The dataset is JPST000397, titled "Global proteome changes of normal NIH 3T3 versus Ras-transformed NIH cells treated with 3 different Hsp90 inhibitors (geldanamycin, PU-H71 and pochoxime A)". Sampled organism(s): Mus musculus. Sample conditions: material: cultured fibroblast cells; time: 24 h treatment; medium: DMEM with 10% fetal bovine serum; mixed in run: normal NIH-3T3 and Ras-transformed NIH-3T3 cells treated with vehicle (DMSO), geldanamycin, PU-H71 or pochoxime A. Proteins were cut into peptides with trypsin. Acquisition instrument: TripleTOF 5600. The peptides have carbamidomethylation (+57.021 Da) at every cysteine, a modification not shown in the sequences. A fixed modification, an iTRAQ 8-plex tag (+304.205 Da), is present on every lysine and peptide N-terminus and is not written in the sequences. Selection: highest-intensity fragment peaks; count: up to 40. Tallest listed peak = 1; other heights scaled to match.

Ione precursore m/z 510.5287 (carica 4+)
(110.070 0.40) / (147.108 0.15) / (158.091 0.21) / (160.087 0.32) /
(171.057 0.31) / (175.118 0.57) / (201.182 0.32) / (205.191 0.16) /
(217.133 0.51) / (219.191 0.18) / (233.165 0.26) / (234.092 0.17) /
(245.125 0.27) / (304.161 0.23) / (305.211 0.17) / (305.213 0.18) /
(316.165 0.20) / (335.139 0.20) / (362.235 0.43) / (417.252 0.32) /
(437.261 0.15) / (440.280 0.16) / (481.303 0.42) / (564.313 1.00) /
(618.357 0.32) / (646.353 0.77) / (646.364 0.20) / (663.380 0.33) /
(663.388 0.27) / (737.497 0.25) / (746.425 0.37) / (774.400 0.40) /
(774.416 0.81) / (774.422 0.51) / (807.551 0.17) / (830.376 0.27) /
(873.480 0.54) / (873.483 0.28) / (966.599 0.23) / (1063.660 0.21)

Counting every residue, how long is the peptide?
The peptide is 15 residues long.

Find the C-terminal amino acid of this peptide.
Arginine (R).

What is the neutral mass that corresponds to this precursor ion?
2038.086 Da, the result of (m/z minus 1.00728) times 4.

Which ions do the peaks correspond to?
564.313 = y4 | 646.353 = y5-17 | 175.118 = y1 | 774.422 = b4 | 362.235 = b1 | 481.303 = a2 | 110.070 = imm. H | 746.425 = y6-18 | 663.380 = y5 | 618.357 = a3 | 417.252 = y3 | 873.483 = b5 | 304.161 = y2 | 158.091 = y1-17 | 646.364 = b3 | 316.165 = int(PFA) | 305.213 = intact tag

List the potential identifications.
GFHQVPFASTVFIER
Confidence: very high

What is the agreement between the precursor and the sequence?
Using the theoretical m/z of 510.5309, one obtains an error of -4.2 ppm.